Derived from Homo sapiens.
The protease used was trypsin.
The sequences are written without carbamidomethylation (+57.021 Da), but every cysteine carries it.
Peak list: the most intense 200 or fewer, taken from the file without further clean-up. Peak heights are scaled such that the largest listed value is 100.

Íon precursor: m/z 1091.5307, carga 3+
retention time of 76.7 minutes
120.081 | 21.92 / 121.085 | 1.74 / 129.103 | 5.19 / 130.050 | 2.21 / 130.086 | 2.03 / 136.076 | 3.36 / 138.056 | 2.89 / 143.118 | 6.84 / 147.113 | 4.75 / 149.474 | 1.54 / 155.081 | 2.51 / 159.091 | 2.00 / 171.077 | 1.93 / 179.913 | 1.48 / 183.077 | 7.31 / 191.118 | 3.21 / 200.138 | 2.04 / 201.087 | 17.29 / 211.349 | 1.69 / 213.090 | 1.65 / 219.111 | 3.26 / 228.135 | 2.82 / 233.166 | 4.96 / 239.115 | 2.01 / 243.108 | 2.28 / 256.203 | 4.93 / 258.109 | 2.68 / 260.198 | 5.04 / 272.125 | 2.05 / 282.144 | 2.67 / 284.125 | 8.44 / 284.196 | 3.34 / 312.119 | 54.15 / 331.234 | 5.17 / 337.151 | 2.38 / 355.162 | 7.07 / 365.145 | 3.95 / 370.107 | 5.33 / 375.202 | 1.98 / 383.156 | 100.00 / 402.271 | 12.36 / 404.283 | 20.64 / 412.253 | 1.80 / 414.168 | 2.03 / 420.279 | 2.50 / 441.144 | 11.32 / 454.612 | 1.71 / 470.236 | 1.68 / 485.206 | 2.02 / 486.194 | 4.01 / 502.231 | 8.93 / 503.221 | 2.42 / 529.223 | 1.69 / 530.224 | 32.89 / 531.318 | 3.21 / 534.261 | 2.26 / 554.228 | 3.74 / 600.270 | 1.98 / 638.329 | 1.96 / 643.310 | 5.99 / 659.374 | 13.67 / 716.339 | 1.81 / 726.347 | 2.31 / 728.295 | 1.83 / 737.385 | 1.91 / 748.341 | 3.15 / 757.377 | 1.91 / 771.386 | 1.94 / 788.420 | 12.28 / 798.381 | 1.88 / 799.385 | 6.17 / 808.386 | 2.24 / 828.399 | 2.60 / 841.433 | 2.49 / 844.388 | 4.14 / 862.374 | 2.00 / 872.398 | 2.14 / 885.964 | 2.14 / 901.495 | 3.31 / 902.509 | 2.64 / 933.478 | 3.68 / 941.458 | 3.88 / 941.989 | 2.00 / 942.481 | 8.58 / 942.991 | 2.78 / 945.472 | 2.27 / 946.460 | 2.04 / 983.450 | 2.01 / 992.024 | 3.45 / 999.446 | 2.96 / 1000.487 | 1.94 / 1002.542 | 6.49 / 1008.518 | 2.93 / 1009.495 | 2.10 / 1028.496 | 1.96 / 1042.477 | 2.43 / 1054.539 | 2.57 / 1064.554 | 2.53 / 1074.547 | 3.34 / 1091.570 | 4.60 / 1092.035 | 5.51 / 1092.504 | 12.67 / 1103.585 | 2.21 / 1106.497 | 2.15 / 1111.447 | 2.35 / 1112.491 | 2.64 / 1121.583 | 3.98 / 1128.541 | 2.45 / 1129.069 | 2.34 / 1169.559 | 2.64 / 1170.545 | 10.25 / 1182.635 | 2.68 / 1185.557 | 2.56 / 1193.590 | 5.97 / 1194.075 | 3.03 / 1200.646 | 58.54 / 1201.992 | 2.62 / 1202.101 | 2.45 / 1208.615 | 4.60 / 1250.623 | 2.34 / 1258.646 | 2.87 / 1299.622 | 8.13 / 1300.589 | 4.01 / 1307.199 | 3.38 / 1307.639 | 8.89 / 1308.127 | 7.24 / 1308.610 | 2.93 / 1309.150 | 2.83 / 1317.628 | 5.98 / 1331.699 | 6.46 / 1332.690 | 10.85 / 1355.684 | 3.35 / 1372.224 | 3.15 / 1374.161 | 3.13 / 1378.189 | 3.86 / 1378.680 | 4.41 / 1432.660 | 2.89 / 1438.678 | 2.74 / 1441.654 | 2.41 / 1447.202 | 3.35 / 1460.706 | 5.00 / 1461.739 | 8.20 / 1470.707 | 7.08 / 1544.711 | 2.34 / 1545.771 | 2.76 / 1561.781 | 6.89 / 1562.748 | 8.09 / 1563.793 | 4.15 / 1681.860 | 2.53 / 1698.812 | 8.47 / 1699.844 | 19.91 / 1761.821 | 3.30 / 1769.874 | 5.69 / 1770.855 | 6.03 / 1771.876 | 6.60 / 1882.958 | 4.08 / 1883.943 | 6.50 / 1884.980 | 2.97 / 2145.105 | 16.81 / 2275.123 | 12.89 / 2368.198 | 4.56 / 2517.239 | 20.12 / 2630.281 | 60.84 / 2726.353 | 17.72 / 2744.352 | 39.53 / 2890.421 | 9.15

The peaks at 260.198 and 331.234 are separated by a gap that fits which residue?
The difference is 71.036, which corresponds to alanine (A), residue mass 71.037.

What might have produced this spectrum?
[Gln->pyro-Glu]-QAEAFLNNQEYVLAHTEMPTTLEGAEAAIK
Certainty: 0.99

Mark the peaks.
mz,ion
147.113,y1
260.198,y2
331.234,y3
402.271,y4
531.318,y5
659.374,y7
788.420,y8
901.495,y9
1002.542,y10
1103.585,y11
1200.646,y12
1331.699,y13
1460.706,y14
1561.781,y15
1698.812,y16
1769.874,y17
1882.958,y18
941.989,y18++
2145.105,y20
2630.281,y24
2890.421,y26
1545.771,y28++
183.077,b2
312.119,b3
383.156,b4
530.224,b5
643.310,b6
999.446,b9
129.103,y1-H2O
130.086,y1-NH3
771.386,y8-NH3
1182.635,y12-H2O
933.478,y18-NH3++
1064.554,y20-NH3++
1129.069,y21-NH3++
2726.353,y25-NH3
365.145,b4-H2O
155.081,a2
284.125,a3
355.162,a4
502.231,a5
191.118,int(AF-CO)
200.138,int(LN-CO)
201.087,int(AE)
219.111,int(AF)
228.135,int(LN)
239.115,int(HT)
243.108,int(NQ)
258.109,int(QE)
272.125,int(AEA)
284.196,int(VLA)
375.202,int(FLN)
470.236,int(LNNQ)
486.194,int(NNQE)
120.081,Imm-F
136.076,Imm-Y
121.085,Imm-F iso1

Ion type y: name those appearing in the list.
y1, y2, y3, y4, y5, y7, y8, y9, y10, y11, y12, y13, y14, y15, y16, y17, y18, y20, y24, y26 and y28.

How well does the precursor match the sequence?
By calculation the m/z is 1091.5308, which means an error of -0.1 ppm.

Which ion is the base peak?
Peak m/z 383.156 -> b4: the first 4 residues (QAEA), charge 1+.